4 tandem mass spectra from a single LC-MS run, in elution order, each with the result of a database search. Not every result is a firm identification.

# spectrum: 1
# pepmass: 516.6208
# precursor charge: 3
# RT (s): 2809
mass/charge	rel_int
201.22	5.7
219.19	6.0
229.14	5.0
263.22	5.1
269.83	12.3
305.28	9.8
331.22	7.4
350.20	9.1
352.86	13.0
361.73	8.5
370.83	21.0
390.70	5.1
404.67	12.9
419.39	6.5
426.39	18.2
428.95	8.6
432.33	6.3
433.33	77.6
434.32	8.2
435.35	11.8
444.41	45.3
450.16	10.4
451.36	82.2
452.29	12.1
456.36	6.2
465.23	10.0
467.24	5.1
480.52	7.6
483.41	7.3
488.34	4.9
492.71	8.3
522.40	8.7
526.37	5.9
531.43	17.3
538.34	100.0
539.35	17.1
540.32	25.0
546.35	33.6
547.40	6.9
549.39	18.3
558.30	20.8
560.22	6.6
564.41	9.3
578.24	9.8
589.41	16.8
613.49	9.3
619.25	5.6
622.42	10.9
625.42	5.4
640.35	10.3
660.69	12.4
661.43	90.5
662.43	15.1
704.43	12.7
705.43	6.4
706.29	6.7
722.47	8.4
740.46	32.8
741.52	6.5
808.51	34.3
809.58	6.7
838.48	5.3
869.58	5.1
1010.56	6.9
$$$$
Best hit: (itraq8)-QLDFN(deam)SSK(itraq8)
Confidence in the match: high, 98%
Lower-ranked matches: none found
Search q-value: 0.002
Peaks accounted for: {"y1": 451.36, "y2": 538.34, "y2(2+)": 269.83, "y3": 625.42, "y4": 740.46, "y4(2+)": 370.83, "y5(2+)": 444.41, "y7(2+)": 558.30, "b1": 433.33, "b2": 546.35, "b3": 661.43, "b4": 808.51, "b4(2+)": 404.67, "b6": 1010.56, "y4-H2O": 722.47, "y4-H2O(2+)": 361.73, "y5-H2O": 869.58, "y5-H2O(2+)": 435.35, "b7-H2O(2+)": 540.32, "b7(2+) or y7-H2O(2+)": 549.39, "y1 iso1": 452.29, "y2 iso1": 539.35, "b2 iso1": 547.40, "b3 iso1": 662.43, "y4 iso1": 741.52, "b4 iso1": 809.58}

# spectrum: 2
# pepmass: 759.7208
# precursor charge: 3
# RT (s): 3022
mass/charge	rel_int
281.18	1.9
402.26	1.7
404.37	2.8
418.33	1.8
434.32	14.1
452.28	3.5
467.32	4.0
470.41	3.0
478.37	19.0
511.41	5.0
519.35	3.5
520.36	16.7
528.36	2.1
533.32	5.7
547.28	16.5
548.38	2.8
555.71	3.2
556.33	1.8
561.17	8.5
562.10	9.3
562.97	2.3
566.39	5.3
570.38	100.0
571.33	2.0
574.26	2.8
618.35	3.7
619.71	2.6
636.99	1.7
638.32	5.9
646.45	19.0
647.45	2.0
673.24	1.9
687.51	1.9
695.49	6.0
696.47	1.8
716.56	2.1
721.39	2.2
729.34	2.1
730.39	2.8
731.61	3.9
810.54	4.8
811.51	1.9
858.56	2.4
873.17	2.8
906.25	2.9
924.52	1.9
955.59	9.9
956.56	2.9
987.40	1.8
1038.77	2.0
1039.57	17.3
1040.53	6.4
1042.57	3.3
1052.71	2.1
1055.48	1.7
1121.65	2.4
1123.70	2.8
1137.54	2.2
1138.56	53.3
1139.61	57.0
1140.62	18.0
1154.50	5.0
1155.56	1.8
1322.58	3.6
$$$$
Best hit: no reliable match

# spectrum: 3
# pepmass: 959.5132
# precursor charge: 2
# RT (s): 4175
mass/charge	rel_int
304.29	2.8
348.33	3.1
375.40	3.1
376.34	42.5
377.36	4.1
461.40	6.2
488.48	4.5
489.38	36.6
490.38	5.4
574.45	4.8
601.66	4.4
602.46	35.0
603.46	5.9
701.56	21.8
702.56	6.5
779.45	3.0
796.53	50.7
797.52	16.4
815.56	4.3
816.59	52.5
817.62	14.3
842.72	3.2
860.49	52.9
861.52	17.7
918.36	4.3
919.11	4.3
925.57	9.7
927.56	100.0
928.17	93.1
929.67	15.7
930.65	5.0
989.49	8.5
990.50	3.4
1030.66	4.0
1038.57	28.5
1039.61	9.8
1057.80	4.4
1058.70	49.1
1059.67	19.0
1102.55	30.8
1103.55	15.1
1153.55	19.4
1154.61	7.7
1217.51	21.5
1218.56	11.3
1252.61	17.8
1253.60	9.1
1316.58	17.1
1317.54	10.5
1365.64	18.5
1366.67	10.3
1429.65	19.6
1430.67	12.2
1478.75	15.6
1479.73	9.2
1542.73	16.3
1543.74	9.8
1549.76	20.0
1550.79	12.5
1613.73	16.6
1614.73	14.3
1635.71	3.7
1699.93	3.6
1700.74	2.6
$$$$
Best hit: (itraq8)-AILVDLEP(ox)GTMD(-h2o)SVR
Confidence in the match: very low, 30%
Lower-ranked matches: (itraq8)-AILVDLEPGTM(ox)D(-h2o)SVR [very low, 30%]; (itraq8)-AILVDLEPGT(-h2o)M(ox)DSVR [very low, 25%]; (itraq8)-AILVDLEPGTM(ox)DS(-h2o)VR [very low, 5%]
Same sequence; the site is what is uncertain.
Peaks accounted for for the first candidate: {"y8": 860.49, "y9": 989.49, "y10": 1102.55, "y11": 1217.51, "y12": 1316.58, "y13": 1429.65, "y14": 1542.73, "b1": 376.34, "b2": 489.38, "b3": 602.46, "b4": 701.56, "b5": 816.59, "b6": 929.67, "b7": 1058.70, "a1": 348.33, "a2": 461.40, "a3": 574.45, "a7": 1030.66, "b1 iso1": 377.36, "b2 iso1": 490.38, "b3 iso1": 603.46, "b4 iso1": 702.56, "b5 iso1": 817.62, "y8 iso1": 861.52, "b6 iso1": 930.65, "y9 iso1": 990.50, "b7 iso1": 1059.67, "y10 iso1": 1103.55, "y11 iso1": 1218.56, "y12 iso1": 1317.54, "y13 iso1": 1430.67, "y14 iso1": 1543.74}

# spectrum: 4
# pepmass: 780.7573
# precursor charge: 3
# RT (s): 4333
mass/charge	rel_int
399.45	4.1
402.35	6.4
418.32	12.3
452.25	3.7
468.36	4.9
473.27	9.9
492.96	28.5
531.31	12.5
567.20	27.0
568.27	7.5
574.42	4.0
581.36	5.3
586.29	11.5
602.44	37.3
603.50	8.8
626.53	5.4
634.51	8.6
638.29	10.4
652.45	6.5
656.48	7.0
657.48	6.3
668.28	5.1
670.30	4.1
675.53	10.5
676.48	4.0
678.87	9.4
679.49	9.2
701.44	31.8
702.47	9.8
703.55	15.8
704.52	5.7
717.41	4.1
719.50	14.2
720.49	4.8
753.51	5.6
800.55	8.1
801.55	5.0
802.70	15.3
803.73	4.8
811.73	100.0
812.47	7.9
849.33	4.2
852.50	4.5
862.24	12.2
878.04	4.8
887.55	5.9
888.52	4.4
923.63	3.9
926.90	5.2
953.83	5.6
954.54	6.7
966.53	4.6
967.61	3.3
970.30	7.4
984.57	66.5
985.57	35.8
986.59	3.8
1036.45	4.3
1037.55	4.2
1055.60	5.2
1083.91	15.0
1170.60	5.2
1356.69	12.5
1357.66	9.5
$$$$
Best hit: (itraq8)-ILATPP(ox)QEDAPSVDIANIR
Confidence in the match: very low, 30%
Lower-ranked matches: (itraq8)-ILATP(ox)PQEDAPSVDIANIR [very low, 30%]; other [low, 40%]
Same sequence; the site is what is uncertain.
Peaks accounted for for the first candidate: {"y3": 402.35, "y4": 473.27, "y6": 701.44, "y8": 887.55, "y9": 984.57, "y9(2+)": 492.96, "y10": 1055.60, "b1": 418.32, "b2": 531.31, "b3": 602.44, "b4": 703.55, "b10": 1356.69, "b10(2+)": 678.87, "b14(2+)": 878.04, "b18(2+)": 1083.91, "y9-H2O": 966.53, "b9-H2O(2+)": 634.51, "b13-H2O(2+)": 811.73, "a3": 574.42, "a4": 675.53, "y5 or y11(2+)": 586.29, "b5 or y7": 800.55, "b3 iso1": 603.50, "y6 iso1": 702.47, "b4 iso1": 704.52, "y9-H2O iso1": 967.61, "y9 iso1": 985.57, "b10 iso1": 1357.66}

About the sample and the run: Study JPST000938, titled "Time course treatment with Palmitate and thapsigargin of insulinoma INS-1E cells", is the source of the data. The sample is from Rattus rattus. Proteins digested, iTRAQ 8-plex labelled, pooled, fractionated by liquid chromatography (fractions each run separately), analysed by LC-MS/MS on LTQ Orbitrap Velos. Sample conditions: material: INS-1E insulinoma cells; strain: INS-1E. Proteolytic enzyme: trypsin. The instrument in this experiment was LTQ Orbitrap Velos; ions were fragmented by CID. Expect fragment mass errors of up to 0.5 m/z.